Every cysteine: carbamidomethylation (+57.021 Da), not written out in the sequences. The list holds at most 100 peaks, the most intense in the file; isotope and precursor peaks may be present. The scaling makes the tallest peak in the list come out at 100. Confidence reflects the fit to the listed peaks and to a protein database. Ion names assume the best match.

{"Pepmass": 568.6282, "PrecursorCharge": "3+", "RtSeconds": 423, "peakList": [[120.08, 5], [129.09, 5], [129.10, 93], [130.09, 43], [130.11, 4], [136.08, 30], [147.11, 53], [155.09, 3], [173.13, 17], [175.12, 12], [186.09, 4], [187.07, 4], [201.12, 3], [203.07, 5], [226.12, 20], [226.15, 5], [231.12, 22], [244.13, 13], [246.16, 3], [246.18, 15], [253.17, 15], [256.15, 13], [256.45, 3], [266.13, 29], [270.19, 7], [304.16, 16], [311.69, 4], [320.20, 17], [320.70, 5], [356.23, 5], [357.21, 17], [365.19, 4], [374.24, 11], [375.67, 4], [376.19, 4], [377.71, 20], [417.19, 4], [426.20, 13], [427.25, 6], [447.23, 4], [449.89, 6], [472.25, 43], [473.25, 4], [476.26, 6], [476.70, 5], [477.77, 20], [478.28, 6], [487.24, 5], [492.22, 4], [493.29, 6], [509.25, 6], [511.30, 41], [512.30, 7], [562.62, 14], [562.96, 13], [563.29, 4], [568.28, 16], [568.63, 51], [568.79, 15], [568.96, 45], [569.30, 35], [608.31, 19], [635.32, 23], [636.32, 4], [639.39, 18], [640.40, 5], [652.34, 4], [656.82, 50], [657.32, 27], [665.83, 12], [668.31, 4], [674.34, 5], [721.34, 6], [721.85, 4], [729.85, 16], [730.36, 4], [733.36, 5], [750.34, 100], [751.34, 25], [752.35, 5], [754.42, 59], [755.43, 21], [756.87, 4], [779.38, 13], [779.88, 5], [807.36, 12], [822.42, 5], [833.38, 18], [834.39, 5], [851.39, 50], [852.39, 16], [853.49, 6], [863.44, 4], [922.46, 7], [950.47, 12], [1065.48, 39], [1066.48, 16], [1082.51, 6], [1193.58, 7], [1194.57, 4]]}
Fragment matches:
y1-18: 129.10
y1-17: 130.09
y1-18 isotope: 130.11
immonium Y: 136.08
y1: 147.11
int TV-28: 173.13
int TV: 201.12
int SD: 203.07
int DK: 244.13
y2: 246.18
b2-17: 253.17
y4^2: 256.15
int HQ: 266.13
b2: 270.19
y5-17^2: 311.69
y5^2: 320.20
y5^2 isotope: 320.70
y3-18: 356.23
y3-17: 357.21
int HQV: 365.19
y3: 374.24
b6^2: 375.67
y6^2: 377.71
b7-18^2: 417.19
b7^2: 426.20
y7^2: 427.25
b4: 472.25
b4 isotope: 473.25
y8^2: 477.77
y4-18: 493.29
int DKHQ: 509.25
y4: 511.30
y4 isotope: 512.30
parent-18^3: 562.62
parent-18^3 isotope: 562.96
parent-18^3 2nd isotope: 563.29
parent^3: 568.63
parent^3 isotope: 568.96
parent^3 2nd isotope: 569.30
b5: 635.32
b5 isotope: 636.32
y5: 639.39
y5 isotope: 640.40
b11-18^2: 656.82
b11-18^2 isotope: 657.32
b11^2: 665.83
y11^2: 674.34
b12-17^2: 721.34
b12^2: 729.85
b12^2 isotope: 730.36
b6: 750.34
b6 isotope: 751.34
b6 2nd isotope: 752.35
y6: 754.42
y6 isotope: 755.43
b13^2: 779.38
b13^2 isotope: 779.88
b7-18: 833.38
b7-18 isotope: 834.39
b7: 851.39
b7 isotope: 852.39
y7: 853.49
a8: 922.46
b8: 950.47
b9: 1065.48
b9 isotope: 1066.48
b10: 1193.58
b10 isotope: 1194.57
Match: LRSDYDTVDKHQVK [0.99]
PTMs: none
Elemental formula: C73H118N22O25
Calculated monoisotopic mass: 1702.8638 Da
Bond coverage: 12 of 13
Protein match: Lipoprotein (MXAN_6521, Q1CY79)
Residues: 25-38

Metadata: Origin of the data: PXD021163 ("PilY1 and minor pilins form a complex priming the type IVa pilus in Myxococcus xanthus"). Source species: Myxococcus xanthus DK 1622. Protease used: trypsin. Instrument for these spectra: Q Exactive.